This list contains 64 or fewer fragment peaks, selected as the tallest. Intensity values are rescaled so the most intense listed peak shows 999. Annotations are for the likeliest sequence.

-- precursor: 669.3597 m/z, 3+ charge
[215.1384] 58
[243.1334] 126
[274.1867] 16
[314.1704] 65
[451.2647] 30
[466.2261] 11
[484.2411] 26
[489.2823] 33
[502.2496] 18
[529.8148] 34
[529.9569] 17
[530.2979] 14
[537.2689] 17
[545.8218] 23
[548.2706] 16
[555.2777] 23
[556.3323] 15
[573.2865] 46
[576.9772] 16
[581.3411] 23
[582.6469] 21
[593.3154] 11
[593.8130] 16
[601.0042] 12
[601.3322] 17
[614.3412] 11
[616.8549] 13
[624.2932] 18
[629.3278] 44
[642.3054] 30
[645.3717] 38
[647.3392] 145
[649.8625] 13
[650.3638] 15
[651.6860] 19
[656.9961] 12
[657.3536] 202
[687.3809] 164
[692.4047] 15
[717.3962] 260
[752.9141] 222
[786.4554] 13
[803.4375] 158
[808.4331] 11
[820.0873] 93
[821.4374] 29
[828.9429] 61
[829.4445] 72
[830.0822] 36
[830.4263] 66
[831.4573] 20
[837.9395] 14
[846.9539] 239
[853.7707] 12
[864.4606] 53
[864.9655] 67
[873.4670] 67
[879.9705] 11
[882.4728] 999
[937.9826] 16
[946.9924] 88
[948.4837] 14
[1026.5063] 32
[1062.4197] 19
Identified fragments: 215.14 a2; 243.13 b2; 314.17 b3; 484.24 b5-H2O; 489.28 y8²⁺; 502.25 b5; 545.82 y9²⁺; 555.28 b6-H2O; 573.29 b6; 581.34 y10²⁺; 593.32 b13²⁺; 593.81 b13²⁺ iso1; 616.85 y11²⁺; 642.31 b7-H2O; 645.37 y12²⁺; 692.40 y6; 717.40 y14²⁺; 752.91 y15²⁺; 803.44 y16²⁺; 846.95 y17²⁺; 873.47 y18-H2O²⁺; 882.47 y18²⁺; 937.98 y19-H2O²⁺; 946.99 y19²⁺
Proposed sequence: IEASTASGGAAIREGYLAIR, 99%
Elemental formula: C86H144N26O29
Theoretical neutral mass: 2005.0593 Da
Order not shown by the fragments: S7-G8, G15-R20

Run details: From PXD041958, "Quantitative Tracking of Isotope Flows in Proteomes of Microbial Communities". Chemoautotrophic acid mine drainage biofilms grown in laboratory bioreactors with (15NH4)2SO4 as nitrogen source; whole-cell protein extract digested and analysed by LC-MS/MS on an LTQ Orbitrap Velos with Orbitrap MS2. Sample details: organism: acid mine drainage microbial community; material: biofilm; time: time point 0; setting: laboratory bioreactor, 40 °C, aerobic. Digested with trypsin. Setup: LTQ Orbitrap Velos, CID.